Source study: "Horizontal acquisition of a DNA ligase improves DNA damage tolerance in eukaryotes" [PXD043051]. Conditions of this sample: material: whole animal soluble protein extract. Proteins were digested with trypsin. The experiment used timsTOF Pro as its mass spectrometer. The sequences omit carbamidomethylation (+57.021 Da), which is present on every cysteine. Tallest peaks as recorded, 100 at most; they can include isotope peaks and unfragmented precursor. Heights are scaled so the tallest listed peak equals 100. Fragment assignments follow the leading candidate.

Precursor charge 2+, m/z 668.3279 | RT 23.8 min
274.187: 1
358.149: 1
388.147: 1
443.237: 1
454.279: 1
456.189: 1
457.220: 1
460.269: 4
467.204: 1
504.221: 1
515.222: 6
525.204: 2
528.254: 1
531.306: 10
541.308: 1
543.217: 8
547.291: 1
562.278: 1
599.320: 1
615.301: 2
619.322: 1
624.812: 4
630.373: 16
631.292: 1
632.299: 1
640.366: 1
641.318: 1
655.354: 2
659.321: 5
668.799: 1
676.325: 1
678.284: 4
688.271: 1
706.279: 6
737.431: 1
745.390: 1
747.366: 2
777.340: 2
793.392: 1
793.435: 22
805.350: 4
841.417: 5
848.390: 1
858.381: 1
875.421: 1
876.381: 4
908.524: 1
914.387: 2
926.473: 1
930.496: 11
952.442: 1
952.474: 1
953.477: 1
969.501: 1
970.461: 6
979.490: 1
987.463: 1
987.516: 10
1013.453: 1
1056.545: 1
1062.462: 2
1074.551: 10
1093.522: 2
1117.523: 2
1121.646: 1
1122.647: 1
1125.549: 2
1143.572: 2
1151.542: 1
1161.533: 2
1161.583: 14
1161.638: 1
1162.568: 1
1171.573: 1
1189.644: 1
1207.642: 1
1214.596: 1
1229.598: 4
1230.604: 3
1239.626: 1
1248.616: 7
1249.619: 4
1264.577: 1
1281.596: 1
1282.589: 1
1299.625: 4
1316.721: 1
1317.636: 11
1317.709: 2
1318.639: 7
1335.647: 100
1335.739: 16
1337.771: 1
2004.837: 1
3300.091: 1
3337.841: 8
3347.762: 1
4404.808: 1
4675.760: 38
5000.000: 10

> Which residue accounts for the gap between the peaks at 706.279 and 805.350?
Spacing 99.071 -> valine (V), residue mass 99.068.

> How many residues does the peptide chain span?
Residue count: 12.

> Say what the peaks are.
y2 (274.19), y3 (460.27), y4 (531.31), y5 (630.37), y6 (793.44), y7 (930.50), y8 (987.52), y9 (1074.55), y10 (1161.58), y11 (1248.62), y11^2 (624.81), b6 (543.22), b7 (706.28), b8 (805.35), b9 (876.38), b10 (1062.46), b11 (1161.53), y3-NH3 (443.24), y9-H2O (1056.55), y10-H2O (1143.57), b5-H2O (388.15), b6-H2O (525.20), b7-H2O (688.27), b9-H2O (858.38), a6 (515.22), a7 (678.28), a9 (848.39), p-H2O^2 (659.32), p (1335.65), internal GHY (358.15), internal GHYV (457.22), y11+i (1249.62)

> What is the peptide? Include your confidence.
1. SSSSGHYVAWVR (confidence 0.99)

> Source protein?
Ubiquitin carboxyl-terminal hydrolase (EDS130_LOCUS14981, A0A814GZB4, Adineta ricciae), residues 428 to 439 (other genes whose proteins hold it: 6).

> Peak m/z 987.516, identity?
m/z 987.516 = y8; the last 8 residues (GHYVAWVR), charge 1+.